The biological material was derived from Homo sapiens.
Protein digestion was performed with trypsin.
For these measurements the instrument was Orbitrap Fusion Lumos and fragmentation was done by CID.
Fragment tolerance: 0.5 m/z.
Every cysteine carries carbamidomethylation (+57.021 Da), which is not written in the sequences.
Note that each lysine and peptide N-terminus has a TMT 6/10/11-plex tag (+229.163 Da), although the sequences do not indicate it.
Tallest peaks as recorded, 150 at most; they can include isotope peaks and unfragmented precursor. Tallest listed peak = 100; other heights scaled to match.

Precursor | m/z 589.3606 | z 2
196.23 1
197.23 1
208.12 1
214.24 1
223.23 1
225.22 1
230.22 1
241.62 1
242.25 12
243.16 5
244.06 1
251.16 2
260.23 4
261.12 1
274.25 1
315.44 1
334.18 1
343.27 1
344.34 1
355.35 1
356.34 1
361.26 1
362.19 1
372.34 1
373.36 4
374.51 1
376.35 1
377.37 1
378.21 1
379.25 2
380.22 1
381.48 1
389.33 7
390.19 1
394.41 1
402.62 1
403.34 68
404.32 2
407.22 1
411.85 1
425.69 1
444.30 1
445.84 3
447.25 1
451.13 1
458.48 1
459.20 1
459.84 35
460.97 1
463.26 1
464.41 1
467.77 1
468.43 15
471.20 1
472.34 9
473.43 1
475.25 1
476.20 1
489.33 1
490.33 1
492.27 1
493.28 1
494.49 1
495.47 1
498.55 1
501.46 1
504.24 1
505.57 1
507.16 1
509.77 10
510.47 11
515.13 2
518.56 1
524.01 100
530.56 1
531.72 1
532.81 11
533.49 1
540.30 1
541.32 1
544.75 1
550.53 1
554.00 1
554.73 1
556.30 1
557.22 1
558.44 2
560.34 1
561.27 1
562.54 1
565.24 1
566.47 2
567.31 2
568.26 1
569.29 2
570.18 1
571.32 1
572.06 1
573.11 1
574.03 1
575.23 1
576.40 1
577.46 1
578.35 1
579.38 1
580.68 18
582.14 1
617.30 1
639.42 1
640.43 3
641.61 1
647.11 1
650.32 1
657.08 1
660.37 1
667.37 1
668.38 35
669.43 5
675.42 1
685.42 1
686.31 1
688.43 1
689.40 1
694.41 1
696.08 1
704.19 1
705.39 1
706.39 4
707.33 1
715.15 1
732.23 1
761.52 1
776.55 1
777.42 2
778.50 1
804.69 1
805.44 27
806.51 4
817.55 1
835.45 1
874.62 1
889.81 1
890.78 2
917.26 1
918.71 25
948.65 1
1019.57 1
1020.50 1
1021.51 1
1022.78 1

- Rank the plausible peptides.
  #1 LEPVHLQL (confident)

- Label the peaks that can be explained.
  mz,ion
242.25,y2-H2O
260.23,y2
373.36,y3
374.51,y3 iso1
403.34,b5²⁺
459.84,b6²⁺
472.34,b2
473.43,b2 iso1
510.47,y4
524.01,b7²⁺
580.68,prec-H2O²⁺
640.43,a4
668.38,b4
669.43,b4 iso1
706.39,y6
707.33,y6 iso1
777.42,a5
805.44,b5
806.51,b5 iso1
918.71,b6

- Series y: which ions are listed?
  y2, y3, y4 and y6.

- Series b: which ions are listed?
  b2, b4, b5, b6 and b7.

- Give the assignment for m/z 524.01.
  Ion b7²⁺ is the peak at m/z 524.01: the first 7 residues (LEPVHLQ), charge 2+.